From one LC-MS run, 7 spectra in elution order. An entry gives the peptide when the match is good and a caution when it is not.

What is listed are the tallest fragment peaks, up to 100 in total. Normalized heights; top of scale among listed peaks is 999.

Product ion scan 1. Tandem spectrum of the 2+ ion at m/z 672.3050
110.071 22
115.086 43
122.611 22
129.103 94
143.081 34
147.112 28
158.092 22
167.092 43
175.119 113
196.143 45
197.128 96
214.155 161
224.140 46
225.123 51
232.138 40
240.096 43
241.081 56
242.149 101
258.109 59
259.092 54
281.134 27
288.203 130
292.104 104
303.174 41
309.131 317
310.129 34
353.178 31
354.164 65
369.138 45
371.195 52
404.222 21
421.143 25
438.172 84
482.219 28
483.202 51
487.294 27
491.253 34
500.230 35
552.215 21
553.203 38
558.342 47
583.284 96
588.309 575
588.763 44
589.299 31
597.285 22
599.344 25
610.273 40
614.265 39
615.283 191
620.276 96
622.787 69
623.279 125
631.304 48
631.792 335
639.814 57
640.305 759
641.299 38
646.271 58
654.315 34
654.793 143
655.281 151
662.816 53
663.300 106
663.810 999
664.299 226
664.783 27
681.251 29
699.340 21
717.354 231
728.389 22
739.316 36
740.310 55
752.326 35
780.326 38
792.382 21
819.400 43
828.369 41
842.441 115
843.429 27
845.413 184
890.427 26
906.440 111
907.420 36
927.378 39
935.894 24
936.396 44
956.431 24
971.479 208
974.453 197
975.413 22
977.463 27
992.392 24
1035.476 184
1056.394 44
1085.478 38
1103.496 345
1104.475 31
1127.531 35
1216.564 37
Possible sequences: {"NH[Carbamidomethyl]ENEVM[Oxidation]ELR": 0.70}
Identified fragments:
175.12,y1
288.20,y2
792.38,y6
906.44,y7
1035.48,y8
615.28,y9++
309.13,b2
438.17,b3
552.22,b4
681.25,b5
780.33,b6
1056.39,b8
158.09,y1-NH3
728.39,y6-CH4SO
842.44,y7-CH4SO
971.48,y8-CH4SO
583.28,y9-CH4SO++
292.10,b2-NH3
421.14,b3-NH3
281.13,a2
752.33,a6
640.31,precursor-CH4SO++
663.30,precursor-H2O++
110.07,H immonium

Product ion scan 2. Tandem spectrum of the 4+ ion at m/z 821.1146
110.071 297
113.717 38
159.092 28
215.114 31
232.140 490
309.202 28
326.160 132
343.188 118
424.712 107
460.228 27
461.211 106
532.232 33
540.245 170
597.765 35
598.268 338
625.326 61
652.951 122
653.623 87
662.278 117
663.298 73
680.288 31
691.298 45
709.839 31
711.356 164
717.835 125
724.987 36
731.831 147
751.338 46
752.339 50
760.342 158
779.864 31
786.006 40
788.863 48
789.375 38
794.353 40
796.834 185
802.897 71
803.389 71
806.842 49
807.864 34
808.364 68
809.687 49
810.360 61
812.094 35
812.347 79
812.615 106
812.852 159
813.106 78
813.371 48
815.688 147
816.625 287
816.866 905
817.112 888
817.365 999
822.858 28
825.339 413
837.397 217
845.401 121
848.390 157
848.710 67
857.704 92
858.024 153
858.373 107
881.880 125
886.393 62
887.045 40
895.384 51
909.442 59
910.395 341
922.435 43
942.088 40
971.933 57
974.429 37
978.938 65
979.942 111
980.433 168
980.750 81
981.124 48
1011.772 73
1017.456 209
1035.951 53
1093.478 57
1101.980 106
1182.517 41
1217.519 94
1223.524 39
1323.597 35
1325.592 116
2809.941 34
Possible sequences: {"WRPGQPDAW[Oxidation]TNHGLGPGDEDC[Carbamidomethyl]AHLHNDGR": 0.70}
Identified fragments:
232.14,y2
461.21,y4
598.27,y5
711.36,y6
424.71,y7++
460.23,y8++
540.25,y9++
597.77,y10++
662.28,y11++
796.83,y14++
825.34,y15++
881.88,y16++
910.40,y17++
978.94,y18++
652.95,y18+++
1035.95,y19++
815.69,y22+++
886.39,y24+++
980.43,y27+++
343.19,b2
625.33,b5
837.40,b7
1325.59,b11
663.30,b11++
731.83,b12++
760.34,b13++
845.40,b15++
922.44,b17++
979.94,b18++
653.62,b18+++
1101.98,b20++
1217.52,b22++
857.70,b23+++
895.38,b24+++
1017.46,b27+++
215.11,y2-NH3
326.16,b2-NH3
1093.48,b9-NH3
751.34,b13-H2O++
808.36,b14-NH3++
816.63,precursor-H2O++++
816.87,precursor-NH3++++
110.07,H immonium
159.09,W immonium
817.11,precursor-NH3++++ M+1
817.37,precursor-NH3++++ M+2

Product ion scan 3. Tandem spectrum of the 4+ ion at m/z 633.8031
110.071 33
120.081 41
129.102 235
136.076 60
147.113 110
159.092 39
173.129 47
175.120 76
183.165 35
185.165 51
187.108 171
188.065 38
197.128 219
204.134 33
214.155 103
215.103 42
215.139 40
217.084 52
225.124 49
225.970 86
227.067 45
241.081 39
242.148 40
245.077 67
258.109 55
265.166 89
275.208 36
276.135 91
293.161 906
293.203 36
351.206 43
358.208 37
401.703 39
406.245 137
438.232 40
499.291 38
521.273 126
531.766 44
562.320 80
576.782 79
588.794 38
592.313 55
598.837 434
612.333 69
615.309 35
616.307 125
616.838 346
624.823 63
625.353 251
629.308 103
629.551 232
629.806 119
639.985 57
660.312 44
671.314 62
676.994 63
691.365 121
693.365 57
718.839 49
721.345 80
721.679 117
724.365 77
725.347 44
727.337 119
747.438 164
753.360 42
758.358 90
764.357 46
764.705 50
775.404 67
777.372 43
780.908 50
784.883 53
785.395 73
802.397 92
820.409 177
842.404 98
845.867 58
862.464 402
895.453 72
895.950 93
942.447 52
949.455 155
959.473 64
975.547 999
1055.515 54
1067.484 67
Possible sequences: {"QLEDEQN[Deamidated]NLKEQLEEEESAKK": 0.55, "QLEDEQNN[Deamidated]LKEQLEEEESAKK": 0.40}
The fragments leave the site open.
Identified fragments, taking the likeliest candidate:
147.11,y1
275.21,y2
562.32,y5
691.37,y6
820.41,y7
949.46,y8
531.77,y9++
660.31,y11++
724.37,y12++
780.91,y13++
895.45,y15++
959.47,y16++
639.99,y16+++
721.35,y18+++
764.36,y19+++
242.15,b2
129.10,y1-H2O
802.40,y7-H2O
401.70,y7-H2O++
225.12,b2-NH3
1067.48,b9-H2O
727.34,b12-NH3++
214.16,a2
629.31,precursor-H2O++++
629.55,precursor-NH3++++
499.29,internal LKEQ
629.81,precursor-NH3++++ M+1
721.68,y18+++ M+1
895.95,y15++ M+1

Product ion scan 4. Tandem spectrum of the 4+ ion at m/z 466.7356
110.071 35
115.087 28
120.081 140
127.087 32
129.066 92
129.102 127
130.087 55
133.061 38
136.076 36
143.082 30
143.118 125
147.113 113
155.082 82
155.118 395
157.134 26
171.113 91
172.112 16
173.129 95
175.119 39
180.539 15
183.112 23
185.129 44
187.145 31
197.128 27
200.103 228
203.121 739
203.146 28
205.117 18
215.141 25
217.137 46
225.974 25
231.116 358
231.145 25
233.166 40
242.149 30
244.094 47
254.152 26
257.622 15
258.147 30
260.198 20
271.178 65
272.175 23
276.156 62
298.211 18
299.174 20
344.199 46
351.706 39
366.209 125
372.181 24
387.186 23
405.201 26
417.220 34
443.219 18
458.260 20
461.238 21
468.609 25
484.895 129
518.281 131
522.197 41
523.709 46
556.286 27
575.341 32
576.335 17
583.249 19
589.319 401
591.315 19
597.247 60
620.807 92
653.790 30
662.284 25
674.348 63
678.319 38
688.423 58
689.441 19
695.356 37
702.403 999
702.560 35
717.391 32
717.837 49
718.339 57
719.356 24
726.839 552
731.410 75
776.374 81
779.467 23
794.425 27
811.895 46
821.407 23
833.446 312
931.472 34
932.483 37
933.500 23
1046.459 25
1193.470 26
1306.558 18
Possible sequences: {"LGAAVPDH[Carbamidomethyl]DHVC[Carbamidomethyl]QFLK": 0.45, "LGAAVPDHDH[Carbamidomethyl]VC[Carbamidomethyl]QFLK": 0.20, "LGAAVPDHD[Carbamidomethyl]HVC[Carbamidomethyl]QFLK": 0.05}
The fragments leave the site open.
Identified fragments, taking the likeliest candidate:
147.11,y1
260.20,y2
695.36,y5
794.43,y6
931.47,y7
620.81,y9++
678.32,y10++
726.84,y11++
484.90,y11+++
776.37,y12++
811.90,y13++
171.11,b2
242.15,b3
129.10,y1-H2O
130.09,y1-NH3
717.84,y11-H2O++
143.12,a2
200.10,internal GAA
299.17,internal GAAV
522.20,internal PDH[Carbamidomethyl]D
110.07,H immonium
120.08,F immonium
718.34,y11-H2O++ M+1
932.48,y7 M+1

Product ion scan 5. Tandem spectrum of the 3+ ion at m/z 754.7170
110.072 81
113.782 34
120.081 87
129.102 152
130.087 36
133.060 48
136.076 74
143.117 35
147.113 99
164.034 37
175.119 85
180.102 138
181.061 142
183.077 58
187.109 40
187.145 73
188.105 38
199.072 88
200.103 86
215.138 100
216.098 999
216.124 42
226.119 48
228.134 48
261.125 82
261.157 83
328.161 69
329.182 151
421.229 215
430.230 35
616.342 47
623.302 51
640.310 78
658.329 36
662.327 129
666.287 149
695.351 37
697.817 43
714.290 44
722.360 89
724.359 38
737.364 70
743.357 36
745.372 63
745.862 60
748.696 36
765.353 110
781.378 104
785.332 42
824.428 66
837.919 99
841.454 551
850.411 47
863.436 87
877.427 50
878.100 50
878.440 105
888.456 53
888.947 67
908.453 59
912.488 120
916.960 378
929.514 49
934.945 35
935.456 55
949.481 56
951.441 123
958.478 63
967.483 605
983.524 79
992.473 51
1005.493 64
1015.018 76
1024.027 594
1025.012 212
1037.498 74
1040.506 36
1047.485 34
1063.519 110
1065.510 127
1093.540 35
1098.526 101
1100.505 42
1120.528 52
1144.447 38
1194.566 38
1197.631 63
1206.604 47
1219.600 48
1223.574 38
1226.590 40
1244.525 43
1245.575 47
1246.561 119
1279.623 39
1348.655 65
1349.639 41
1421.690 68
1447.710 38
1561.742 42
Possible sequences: {"SQLTGTINVEVDAAPQQNLNK, carrying a sodium ion in place of a proton (+21.982 Da) at an undetermined site": 0.90}
Identified fragments:
147.11,y1
261.16,y2
616.34,y5
841.45,y7
421.23,y7++
912.49,y8
983.52,y9
1120.53,y10
1219.60,y11
1348.66,y12
1447.71,y13
724.36,y13++
1561.74,y14
781.38,y14++
837.92,y15++
888.46,y16++
916.96,y17++
967.48,y18++
1024.03,y19++
216.10,b2
329.18,b3
430.23,b4
1279.62,b12
1421.69,b14
129.10,y1-H2O
130.09,y1-NH3
824.43,y7-NH3
908.45,y17-NH3++
958.48,y18-H2O++
1015.02,y19-H2O++
199.07,b2-NH3
188.11,a2
187.15,internal LT-CO
215.14,internal LT
226.12,internal PQ
228.13,internal IN
695.35,internal PQQNLN

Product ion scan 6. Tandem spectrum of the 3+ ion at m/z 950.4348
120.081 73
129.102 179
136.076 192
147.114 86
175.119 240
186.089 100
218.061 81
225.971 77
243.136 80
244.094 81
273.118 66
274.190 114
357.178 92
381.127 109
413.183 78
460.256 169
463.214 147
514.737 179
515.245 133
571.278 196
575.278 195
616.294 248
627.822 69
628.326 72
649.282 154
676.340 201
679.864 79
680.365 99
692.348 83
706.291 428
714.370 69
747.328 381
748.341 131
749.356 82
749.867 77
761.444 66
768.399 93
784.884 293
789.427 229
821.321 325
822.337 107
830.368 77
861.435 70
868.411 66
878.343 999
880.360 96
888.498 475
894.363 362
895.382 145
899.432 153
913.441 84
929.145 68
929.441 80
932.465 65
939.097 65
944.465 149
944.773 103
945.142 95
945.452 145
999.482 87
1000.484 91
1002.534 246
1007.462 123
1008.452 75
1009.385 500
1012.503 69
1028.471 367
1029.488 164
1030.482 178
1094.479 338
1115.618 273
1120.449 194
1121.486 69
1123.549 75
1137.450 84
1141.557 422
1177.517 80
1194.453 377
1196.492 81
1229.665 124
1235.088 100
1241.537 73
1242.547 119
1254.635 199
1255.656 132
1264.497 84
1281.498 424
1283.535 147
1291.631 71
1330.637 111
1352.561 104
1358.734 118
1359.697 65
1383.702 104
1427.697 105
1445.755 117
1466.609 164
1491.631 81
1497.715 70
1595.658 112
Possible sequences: {"AASEKEPWEILENASGQMGN[Deamidated]GGEC[Carbamidomethyl]QR": 0.90}
Identified fragments:
175.12,y1
463.21,y3
649.28,y5
706.29,y6
821.32,y7
878.34,y8
1009.39,y9
1137.45,y10
1194.45,y11
1281.50,y12
616.29,b6
357.18,b7++
899.43,b8
1028.47,b9
514.74,b9++
1141.56,b10
571.28,b10++
1254.64,b11
627.82,b11++
1383.70,b12
692.35,b12++
1497.72,b13
749.36,b13++
784.88,b14++
1123.55,b10-H2O
186.09,internal NA
243.14,internal EI
244.09,internal EN
273.12,internal NAS
413.18,internal EPW
768.40,internal PWEILE
628.33,b11++ M+1

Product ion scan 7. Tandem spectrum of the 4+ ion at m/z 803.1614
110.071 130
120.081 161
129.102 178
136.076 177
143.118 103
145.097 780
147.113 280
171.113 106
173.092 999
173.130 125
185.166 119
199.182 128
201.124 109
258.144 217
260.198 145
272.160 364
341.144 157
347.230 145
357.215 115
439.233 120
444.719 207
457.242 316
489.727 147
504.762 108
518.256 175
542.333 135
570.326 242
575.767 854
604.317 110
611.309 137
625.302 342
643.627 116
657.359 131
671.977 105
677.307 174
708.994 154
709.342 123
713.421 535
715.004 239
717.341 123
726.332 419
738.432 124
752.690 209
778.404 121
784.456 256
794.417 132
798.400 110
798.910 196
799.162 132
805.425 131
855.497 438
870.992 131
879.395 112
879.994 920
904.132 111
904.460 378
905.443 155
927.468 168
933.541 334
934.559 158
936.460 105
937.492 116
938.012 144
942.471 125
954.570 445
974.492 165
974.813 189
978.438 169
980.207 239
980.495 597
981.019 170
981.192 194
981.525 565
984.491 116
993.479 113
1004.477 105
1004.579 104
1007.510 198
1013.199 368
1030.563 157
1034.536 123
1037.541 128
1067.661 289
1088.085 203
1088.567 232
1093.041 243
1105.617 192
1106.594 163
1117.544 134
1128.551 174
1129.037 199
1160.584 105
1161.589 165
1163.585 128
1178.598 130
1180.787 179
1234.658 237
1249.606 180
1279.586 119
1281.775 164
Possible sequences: {"TAVIDHHNFDVSDPGEH[Carbamidomethyl]TLIVAAPENLLK": 0.85}
Identified fragments:
147.11,y1
260.20,y2
713.42,y6
357.22,y6++
784.46,y7
855.50,y8
954.57,y9
1067.66,y10
1281.78,y12
738.43,y13++
879.99,y16++
937.49,y17++
981.02,y18++
1030.56,y19++
1088.09,y20++
1161.59,y21++
904.13,y24+++
942.47,y25+++
1013.20,y27+++
173.09,b2
272.16,b3
444.72,b8++
518.26,b9++
575.77,b10++
1249.61,b11
625.30,b11++
726.33,b13++
643.63,b17+++
677.31,b18+++
715.00,b19+++
1128.55,b20++
752.69,b20+++
129.10,y1-H2O
870.99,y16-H2O++
145.10,a2
798.91,precursor-NH3++++
143.12,internal AV-CO
171.11,internal AV
110.07,H immonium
120.08,F immonium
799.16,precursor-NH3++++ M+1

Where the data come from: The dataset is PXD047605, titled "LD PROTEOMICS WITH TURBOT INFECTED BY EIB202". Species sampled: Scophthalmus maximus. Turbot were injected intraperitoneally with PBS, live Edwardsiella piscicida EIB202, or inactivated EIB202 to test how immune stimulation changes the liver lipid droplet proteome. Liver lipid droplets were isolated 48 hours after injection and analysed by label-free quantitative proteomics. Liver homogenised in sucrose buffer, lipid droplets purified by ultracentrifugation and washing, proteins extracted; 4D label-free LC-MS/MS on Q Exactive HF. Sample details: material: liver lipid droplets; time: 48 hours post-injection; treatment: PBS injection (control). The protein sample was treated with trypsin for digestion. Tandem mass spectra were obtained on Q Exactive HF by means of HCD fragmentation.